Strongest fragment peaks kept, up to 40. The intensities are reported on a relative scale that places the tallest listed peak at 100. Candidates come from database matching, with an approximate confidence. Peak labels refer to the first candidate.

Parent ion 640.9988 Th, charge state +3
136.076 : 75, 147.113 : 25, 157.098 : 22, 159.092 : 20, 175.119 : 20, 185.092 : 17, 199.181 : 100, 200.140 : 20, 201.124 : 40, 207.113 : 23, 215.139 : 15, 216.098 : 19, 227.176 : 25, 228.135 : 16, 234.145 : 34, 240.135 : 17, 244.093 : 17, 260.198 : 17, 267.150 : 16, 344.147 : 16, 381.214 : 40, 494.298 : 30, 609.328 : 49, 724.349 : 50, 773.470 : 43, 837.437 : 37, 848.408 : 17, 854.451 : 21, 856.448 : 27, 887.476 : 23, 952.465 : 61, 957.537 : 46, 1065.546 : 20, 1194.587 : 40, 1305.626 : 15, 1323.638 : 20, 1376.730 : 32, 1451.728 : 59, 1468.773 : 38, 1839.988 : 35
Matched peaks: y1 (147.113); a2 (199.181); int(IN-CO) (200.140); int(NE-CO) (216.098); b2 (227.176); int(IN) (228.135); y2 (234.145); int(NE) (244.093); int(DLD) (344.147); y3 (381.214); y4 (494.298); y5 (609.328); y6 (724.349); y7 (837.437); b7 (856.448); y8 (952.465); y9 (1065.546); y10 (1194.587); y11-H2O (1305.626); y11 (1323.638); y12 (1451.728)
Shortlist:
* LINEKEELDLDDIFSK	very strong
Chemical formula: C85H137N19O31
Theoretical neutral mass: 1919.9728 Da
Matched intensity: 57%
Bonds covered: 13 of 15
Source protein: Increased recombination centers protein 6 (IRC6, Q59P96)
Location: 229-244

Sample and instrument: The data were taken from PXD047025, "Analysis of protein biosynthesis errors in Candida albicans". The biological material was derived from Candida albicans. Sample conditions: strain: T0; genotype: wild type; material: cells; medium: YPD; time: exponential phase (OD 1.0-1.5). Cleaved with trypsin. Mass spectrometer used: Q Exactive.